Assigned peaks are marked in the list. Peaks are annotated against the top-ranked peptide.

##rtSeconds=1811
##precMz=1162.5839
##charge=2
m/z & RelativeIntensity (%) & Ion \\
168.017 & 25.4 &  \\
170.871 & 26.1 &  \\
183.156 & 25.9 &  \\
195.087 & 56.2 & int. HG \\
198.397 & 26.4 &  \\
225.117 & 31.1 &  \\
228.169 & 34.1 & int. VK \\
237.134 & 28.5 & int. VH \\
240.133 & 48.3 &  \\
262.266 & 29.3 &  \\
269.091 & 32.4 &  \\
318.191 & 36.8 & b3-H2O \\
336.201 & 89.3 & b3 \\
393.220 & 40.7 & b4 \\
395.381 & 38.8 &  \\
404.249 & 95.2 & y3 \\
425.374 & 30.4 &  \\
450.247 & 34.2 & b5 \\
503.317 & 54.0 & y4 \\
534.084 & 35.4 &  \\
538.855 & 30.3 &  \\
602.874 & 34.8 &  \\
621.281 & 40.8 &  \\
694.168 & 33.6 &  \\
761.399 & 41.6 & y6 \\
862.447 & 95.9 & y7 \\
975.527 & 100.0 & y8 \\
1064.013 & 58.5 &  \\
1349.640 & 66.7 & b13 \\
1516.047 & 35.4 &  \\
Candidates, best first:
* VVHGGSYFSNTTVITEEVKEK, probable, 90%
Molecular formula: C103H162N26O35
Precursor mass error: -7.0 ppm
Bonds covered: 8 of 20
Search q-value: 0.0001
Organism: Flavobacterium johnsoniae
Observed mass: 2323.153 Da
Residues whose order the peaks leave open: V1-H3, S6-V13, K19-K21

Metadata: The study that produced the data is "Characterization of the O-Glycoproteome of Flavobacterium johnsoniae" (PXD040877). The material is from Flavobacterium johnsoniae UW101. Sample conditions: strain: UW101; material: soluble fraction; extract: SDS-PAGE gel bands, trypsin digest. The proteins underwent trypsin digestion. The experiment used Orbitrap Fusion Lumos as its mass spectrometer.